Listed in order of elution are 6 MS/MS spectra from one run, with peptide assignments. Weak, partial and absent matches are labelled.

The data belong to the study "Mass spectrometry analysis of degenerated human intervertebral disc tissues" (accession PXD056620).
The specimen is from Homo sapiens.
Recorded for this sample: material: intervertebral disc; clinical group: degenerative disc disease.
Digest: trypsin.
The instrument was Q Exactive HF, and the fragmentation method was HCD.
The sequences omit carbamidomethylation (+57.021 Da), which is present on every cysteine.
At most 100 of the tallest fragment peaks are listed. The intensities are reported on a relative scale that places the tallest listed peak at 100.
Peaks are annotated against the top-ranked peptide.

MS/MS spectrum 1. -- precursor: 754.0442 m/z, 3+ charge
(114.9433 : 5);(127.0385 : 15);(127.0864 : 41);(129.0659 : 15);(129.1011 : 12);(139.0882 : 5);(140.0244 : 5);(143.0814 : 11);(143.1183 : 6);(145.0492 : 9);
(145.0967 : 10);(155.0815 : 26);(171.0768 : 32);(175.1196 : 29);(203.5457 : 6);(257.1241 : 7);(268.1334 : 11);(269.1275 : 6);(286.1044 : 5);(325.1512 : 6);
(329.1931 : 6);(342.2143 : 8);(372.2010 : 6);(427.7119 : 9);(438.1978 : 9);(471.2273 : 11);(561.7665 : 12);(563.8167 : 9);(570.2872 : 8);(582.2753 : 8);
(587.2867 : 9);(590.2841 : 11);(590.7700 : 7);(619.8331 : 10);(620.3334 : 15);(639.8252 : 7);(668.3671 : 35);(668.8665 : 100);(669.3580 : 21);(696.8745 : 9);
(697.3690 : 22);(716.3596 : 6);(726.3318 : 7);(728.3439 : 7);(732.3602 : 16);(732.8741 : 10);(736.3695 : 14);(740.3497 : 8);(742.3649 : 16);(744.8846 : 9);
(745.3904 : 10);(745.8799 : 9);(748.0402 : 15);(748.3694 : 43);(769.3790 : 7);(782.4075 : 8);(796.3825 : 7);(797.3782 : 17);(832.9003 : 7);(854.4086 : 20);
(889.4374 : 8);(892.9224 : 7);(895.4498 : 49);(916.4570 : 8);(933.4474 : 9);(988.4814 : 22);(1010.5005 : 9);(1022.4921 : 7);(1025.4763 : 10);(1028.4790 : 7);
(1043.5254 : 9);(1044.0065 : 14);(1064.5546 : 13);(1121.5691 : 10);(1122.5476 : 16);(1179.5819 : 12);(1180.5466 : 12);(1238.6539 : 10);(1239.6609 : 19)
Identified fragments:
* 175.12 = y1 +R
* 587.29 = y6
* 372.20 = y7(2+) +R
* 570.29 = y11(2+)
* 732.36 = y15(2+)
* 895.45 = y19(2+)
* 988.48 = y21(2+) +GE
* 129.07 = b2 +GA
* 471.23 = b5 +RGE
* 797.38 = b9
* 854.41 = b10 +G
* 427.71 = b10(2+)
* 1064.55 = b12 +PI
* 1121.57 = b13 +G
* 1043.53 = b23(2+)
* 257.12 = y5-17(2+)
* 1025.48 = y10-17
* 1122.55 = y11-17
* 561.77 = y11-17(2+)
* 590.28 = y12-17(2+)
* 933.45 = b11-18
* 892.92 = b20-17(2+)
* 748.04 = p-18(3+)
* 748.37 = p-17(3+)
* 325.15 = int(GPP(ox)G)
Top hit: GARGEP(ox)GGVGPIGPP(ox)GERGAP(ox)GNR
Posterior probability: 40%

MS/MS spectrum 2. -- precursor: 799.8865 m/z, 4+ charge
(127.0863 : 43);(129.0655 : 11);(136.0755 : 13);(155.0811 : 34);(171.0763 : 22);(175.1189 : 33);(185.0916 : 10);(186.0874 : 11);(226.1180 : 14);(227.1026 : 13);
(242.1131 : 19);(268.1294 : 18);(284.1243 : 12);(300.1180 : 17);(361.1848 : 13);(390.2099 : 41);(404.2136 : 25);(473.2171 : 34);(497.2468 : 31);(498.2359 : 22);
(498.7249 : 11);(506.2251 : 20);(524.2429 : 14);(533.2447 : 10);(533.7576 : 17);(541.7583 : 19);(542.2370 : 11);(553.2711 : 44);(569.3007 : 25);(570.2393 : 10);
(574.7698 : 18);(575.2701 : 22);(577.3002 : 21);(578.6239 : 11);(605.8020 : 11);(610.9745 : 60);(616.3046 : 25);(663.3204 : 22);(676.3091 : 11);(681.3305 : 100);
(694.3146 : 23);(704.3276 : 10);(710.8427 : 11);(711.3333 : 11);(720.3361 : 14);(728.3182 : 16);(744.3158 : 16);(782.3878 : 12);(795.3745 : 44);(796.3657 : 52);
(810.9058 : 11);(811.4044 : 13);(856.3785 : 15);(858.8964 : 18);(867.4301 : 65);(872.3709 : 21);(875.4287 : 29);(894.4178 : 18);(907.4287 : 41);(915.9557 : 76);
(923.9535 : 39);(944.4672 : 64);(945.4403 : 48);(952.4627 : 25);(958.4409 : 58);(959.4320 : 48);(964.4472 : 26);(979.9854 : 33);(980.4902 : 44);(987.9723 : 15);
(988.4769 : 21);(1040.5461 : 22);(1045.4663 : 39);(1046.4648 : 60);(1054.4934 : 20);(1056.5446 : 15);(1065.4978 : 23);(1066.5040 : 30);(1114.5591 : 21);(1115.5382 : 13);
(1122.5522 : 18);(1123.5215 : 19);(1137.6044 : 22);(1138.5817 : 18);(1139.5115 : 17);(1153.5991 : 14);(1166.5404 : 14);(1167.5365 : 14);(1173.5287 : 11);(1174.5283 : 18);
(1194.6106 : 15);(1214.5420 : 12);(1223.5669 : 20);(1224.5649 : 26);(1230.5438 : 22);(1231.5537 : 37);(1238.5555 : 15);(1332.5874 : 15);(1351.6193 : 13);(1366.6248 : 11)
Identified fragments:
* 175.12 = y1 +R
* 361.18 = y3 +GE
* 1040.55 = y10
* 1137.60 = y11 +P
* 569.30 = y11(2+)
* 1194.61 = y12 +G
* 782.39 = y17(2+)
* 810.91 = y18(2+) +G
* 867.43 = y19(2+) +P(ox)
* 578.62 = y19(3+)
* 915.96 = y20(2+) +P
* 610.97 = y20(3+)
* 944.47 = y21(2+) +G
* 979.99 = y22(2+) +A
* 1114.56 = y25(2+) +P(ox)GV
* 129.07 = b2 +GA
* 242.11 = b3 +P(ox)
* 856.38 = b10
* 1238.56 = b14
* 1366.62 = b16 +AG
* 795.37 = p-18(4+)
* 226.12 = int(AGP)
* 268.13 = int(GPP(ox))
* 284.12 = int(GP(ox)P(ox))
* 300.12 = int(P(ox)GE)
* 811.40 = y18(2+) isotope
* 980.49 = y22(2+) isotope
Top hit: GAP(ox)GEKGEGGP(ox)P(ox)GVAGPP(ox)GGSGPAGPP(ox)GPQGVKGER
Posterior probability: 35%

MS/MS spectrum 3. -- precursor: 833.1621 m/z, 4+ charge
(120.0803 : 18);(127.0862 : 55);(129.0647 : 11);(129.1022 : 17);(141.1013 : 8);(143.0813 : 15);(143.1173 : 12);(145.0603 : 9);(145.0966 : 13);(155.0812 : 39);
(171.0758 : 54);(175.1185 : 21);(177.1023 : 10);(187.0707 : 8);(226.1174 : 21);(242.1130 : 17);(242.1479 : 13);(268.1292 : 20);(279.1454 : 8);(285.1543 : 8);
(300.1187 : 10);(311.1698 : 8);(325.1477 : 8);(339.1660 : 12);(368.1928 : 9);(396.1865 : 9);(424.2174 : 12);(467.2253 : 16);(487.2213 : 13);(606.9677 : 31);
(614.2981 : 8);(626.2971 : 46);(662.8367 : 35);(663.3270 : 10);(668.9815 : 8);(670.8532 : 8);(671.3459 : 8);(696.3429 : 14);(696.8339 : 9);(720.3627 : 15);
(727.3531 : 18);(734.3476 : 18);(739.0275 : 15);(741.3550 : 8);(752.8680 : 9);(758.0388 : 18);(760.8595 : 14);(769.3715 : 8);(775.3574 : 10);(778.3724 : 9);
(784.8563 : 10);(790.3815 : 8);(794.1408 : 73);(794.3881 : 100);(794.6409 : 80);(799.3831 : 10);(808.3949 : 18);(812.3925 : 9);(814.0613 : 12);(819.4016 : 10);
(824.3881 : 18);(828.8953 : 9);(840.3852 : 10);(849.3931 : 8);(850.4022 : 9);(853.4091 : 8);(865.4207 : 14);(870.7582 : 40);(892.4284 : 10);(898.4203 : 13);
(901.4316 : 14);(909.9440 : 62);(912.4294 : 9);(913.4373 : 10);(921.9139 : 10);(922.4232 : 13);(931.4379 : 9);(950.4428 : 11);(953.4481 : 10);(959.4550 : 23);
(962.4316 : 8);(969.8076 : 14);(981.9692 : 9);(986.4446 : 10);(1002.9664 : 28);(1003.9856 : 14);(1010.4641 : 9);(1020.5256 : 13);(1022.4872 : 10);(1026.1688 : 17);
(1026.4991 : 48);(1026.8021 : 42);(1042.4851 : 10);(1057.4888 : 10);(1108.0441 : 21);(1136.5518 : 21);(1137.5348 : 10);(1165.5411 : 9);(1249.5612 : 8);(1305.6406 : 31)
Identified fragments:
* 175.12 = y1 +R
* 626.30 = y6
* 696.34 = y14(2+)
* 760.86 = y15(2+) +E
* 853.41 = y17(2+) +GK
* 909.94 = y18(2+) +P(ox)
* 606.97 = y18(3+)
* 1002.97 = y20(2+) +GE
* 668.98 = y20(3+)
* 1108.04 = y22(2+) +PL
* 739.03 = y22(3+)
* 1136.55 = y23(2+) +G
* 758.04 = y23(3+)
* 814.06 = y25(3+) +PA
* 1305.64 = y27(2+) +P(ox)G
* 870.76 = y27(3+)
* 913.44 = y29(3+) +GA
* 1026.17 = y33(3+)
* 794.14 = y34(4+) +P
* 808.39 = y35(4+) +G
* 424.22 = b5
* 720.36 = b9
* 901.43 = y18-17(2+)
* 129.10 = a2
* 828.90 = p-17(4+)
* 226.12 = int(GPA)
* 242.11 = int(GAP(ox))
* 268.13 = int(GPP(ox))
* 300.12 = int(GEP(ox))
* 325.15 = int(GPP(ox)G)
* 339.17 = int(P(ox)GPA)
* 396.19 = int(P(ox)GPAG)
* 467.23 = int(P(ox)GPAGA)
* 794.39 = y34(4+) isotope
* 794.64 = y34(4+) 2nd isotope
* 1026.50 = y33(3+) isotope
Top hit: VGPP(ox)GPAGAP(ox)GPAGPLGEP(ox)GKEGP(ox)PGLRGDP(ox)GSHGR
Posterior probability: 20%
Alternative assignments: VGP(ox)PGPAGAP(ox)GPAGPLGEP(ox)GKEGPP(ox)GLRGDP(ox)GSHGR (prob. 20%)

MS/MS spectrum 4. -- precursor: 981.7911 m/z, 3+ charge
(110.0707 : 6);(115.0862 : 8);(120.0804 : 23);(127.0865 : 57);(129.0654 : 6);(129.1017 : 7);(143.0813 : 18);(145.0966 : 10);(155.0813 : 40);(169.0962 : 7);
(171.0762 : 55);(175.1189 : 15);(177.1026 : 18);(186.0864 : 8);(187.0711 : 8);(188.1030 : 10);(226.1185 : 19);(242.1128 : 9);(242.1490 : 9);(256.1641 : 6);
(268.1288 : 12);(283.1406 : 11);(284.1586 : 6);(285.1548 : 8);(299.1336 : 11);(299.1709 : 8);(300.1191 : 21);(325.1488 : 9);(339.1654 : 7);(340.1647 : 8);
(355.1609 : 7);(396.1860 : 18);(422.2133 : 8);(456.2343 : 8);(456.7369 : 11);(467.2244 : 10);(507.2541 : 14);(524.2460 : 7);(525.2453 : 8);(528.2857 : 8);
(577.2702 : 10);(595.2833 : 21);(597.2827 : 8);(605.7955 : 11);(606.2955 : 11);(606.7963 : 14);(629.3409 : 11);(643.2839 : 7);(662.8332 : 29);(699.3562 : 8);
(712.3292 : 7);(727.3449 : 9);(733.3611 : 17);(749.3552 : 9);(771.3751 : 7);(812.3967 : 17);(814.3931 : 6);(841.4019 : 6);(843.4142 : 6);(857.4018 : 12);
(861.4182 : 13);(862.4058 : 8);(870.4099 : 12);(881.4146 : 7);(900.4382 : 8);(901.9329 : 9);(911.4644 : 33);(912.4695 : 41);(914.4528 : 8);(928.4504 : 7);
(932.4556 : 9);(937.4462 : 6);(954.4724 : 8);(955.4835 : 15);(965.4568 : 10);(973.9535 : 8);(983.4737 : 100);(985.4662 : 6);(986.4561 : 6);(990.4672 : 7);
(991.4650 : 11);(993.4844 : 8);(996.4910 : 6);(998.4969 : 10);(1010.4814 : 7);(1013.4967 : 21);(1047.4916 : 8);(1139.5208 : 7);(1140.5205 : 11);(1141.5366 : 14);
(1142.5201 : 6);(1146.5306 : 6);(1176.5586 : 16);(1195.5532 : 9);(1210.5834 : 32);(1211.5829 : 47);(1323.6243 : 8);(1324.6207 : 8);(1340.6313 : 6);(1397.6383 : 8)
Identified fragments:
* 175.12 = y1 +R
* 528.29 = y6
* 629.34 = y7 +T
* 911.46 = y10 +PGQ
* 456.23 = y10(2+)
* 1210.58 = y13 +P(ox)GE
* 605.80 = y13(2+)
* 155.08 = b2 +GP
* 268.13 = b3 +P(ox)
* 325.15 = b4 +G
* 396.19 = b5 +A
* 467.22 = b6 +A
* 524.25 = b7 +G
* 595.28 = b8 +A
* 862.41 = b11 +P(ox)GP
* 990.47 = b12 +Q
* 1047.49 = b13 +G
* 597.28 = y13-17(2+)
* 577.27 = b8-18
* 1176.56 = b14-18
* 127.09 = a2
* 226.12 = int(GPA)
* 242.11 = int(P(ox)GA)
* 283.14 = int(GPQ)
* 299.13 = int(GAP(ox)G)
* 300.12 = int(GEP(ox))
* 339.17 = int(PP(ox)GA)
* 355.16 = int(PAGE)
* 120.08 = immonium F
* 606.30 = y13(2+) isotope
* 606.80 = y13(2+) 2nd isotope
* 1211.58 = y13 isotope
Top hit: GPP(ox)GAAGAP(ox)GPQGFQGPAGEP(ox)GEPGQTGPAGAR
Posterior probability: 45%
Alternative assignments: GPP(ox)GAAGAPGP(ox)QGFQGPAGEP(ox)GEPGQTGPAGAR (prob. 20%)

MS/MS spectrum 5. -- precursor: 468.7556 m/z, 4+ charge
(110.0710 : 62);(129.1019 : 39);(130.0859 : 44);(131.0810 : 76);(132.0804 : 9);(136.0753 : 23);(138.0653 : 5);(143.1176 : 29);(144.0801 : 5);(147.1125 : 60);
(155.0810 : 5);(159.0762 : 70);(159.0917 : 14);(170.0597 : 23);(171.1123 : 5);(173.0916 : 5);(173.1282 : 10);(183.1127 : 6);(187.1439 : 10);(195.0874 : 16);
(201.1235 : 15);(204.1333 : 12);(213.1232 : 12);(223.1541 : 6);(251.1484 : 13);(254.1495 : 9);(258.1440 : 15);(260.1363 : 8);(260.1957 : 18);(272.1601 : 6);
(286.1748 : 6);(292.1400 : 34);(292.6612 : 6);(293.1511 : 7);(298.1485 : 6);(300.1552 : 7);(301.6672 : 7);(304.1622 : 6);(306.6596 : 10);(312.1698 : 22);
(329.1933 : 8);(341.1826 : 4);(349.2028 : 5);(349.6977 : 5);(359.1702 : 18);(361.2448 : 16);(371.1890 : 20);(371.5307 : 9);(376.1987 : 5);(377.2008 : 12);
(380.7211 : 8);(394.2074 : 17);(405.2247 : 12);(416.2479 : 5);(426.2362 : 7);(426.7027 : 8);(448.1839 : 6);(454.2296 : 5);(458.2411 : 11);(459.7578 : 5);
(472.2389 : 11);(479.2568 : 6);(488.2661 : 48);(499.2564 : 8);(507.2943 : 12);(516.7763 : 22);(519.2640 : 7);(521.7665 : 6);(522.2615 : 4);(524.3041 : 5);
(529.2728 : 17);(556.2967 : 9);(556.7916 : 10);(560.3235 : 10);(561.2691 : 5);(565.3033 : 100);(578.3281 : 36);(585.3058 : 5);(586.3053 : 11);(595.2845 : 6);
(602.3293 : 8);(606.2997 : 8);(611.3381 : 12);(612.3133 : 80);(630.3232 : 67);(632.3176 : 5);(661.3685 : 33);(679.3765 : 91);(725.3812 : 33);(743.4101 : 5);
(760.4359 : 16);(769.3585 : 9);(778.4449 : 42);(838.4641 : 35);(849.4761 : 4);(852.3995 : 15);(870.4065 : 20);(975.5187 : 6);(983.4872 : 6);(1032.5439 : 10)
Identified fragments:
* 147.11 = y1 +K
* 260.20 = y2 +I
* 361.24 = y3 +T
* 524.30 = y4 +Y
* 611.34 = y5 +S
* 725.38 = y6 +N
* 838.46 = y7 +L
* 975.52 = y8 +H
* 488.27 = y8(2+)
* 1032.54 = y9 +G
* 516.78 = y9(2+)
* 565.30 = y10(2+) +P
* 377.20 = y10(3+)
* 329.19 = b2 +WK(me)
* 458.24 = b3 +E
* 529.27 = b4 +A
* 630.32 = b5 +T
* 743.41 = b6 +I
* 129.10 = y1-18
* 130.09 = y1-17
* 479.26 = y8-18(2+)
* 556.30 = y10-18(2+)
* 556.79 = y10-17(2+)
* 312.17 = b2-17
* 612.31 = b5-18
* 306.66 = b5-18(2+)
* 602.33 = a5
* 155.08 = int(PG)
* 173.09 = int(AT)
* 195.09 = int(GH)
* 223.15 = int(HL-28)
* 251.15 = int(HL)
* 254.15 = int(K(me)E-18)
* 272.16 = int(K(me)E)
* 286.17 = int(ATI)
* 292.14 = int(PGH)
* 405.22 = int(IPGH)
* 519.26 = int(PGHLN)
* 606.30 = int(PGHLNS)
* 110.07 = immonium H
* 136.08 = immonium Y
* 159.09 = immonium W
Top hit: WK(me)EATIPGHLNSYTIK
Posterior probability: 90%

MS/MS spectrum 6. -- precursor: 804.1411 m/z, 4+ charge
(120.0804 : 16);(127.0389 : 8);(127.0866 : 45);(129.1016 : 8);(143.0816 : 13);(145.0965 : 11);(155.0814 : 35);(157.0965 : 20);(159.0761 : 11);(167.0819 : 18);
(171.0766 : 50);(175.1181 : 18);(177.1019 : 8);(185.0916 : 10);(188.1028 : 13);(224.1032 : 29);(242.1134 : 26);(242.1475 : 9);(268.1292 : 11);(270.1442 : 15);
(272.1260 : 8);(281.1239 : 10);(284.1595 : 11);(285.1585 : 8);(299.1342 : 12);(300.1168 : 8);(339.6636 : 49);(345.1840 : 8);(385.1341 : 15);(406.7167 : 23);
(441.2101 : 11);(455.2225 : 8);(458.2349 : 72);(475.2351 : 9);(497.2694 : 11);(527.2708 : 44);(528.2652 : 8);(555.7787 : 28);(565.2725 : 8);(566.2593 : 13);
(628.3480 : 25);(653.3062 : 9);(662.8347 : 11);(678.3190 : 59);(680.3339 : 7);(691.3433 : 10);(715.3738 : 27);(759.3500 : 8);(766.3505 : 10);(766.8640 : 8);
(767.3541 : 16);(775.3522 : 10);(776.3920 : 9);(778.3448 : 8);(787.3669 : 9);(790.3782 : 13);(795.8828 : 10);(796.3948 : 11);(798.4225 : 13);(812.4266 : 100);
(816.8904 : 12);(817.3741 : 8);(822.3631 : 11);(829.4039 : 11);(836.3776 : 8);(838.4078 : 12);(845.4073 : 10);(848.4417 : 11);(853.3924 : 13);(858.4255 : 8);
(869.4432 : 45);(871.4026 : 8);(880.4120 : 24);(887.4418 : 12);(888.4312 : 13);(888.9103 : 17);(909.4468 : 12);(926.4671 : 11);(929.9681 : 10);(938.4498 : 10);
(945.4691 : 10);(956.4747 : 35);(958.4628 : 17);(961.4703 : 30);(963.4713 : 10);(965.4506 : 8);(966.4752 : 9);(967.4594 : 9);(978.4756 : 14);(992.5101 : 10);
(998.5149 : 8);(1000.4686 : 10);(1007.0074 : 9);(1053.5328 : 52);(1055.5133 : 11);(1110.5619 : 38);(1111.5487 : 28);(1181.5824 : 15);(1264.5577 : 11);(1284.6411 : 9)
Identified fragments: no assignments
Top hit: no peptide assigned